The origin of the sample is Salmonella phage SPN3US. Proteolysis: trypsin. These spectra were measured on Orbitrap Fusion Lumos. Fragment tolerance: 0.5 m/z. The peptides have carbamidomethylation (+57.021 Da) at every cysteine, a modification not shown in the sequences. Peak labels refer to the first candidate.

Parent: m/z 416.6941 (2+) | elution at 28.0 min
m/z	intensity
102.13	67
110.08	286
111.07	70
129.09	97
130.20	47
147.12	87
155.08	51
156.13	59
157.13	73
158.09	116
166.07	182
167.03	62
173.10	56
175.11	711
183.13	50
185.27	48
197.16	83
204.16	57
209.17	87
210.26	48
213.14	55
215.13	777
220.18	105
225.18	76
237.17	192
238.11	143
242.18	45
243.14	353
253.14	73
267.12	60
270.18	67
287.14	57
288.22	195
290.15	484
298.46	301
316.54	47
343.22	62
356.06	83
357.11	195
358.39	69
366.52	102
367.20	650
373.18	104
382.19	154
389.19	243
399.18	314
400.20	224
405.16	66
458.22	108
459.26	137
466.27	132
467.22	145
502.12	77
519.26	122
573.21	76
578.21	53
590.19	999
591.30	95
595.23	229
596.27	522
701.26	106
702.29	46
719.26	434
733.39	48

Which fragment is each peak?
175.11 = y1 +R, 290.15 = y2 +D, 405.16 = y3 +D, 519.26 = y4 +N, 590.19 = y5 +A, 719.26 = y6 +E, 243.14 = b2 +LE, 157.13 = y1-H2O, 158.09 = y1-NH3, 502.12 = y4-NH3, 573.21 = y5-NH3, 701.26 = y6-H2O, 225.18 = b2-H2O, 215.13 = a2, 591.30 = y5 isotope

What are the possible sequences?
LEANDDR (prob. 0.99)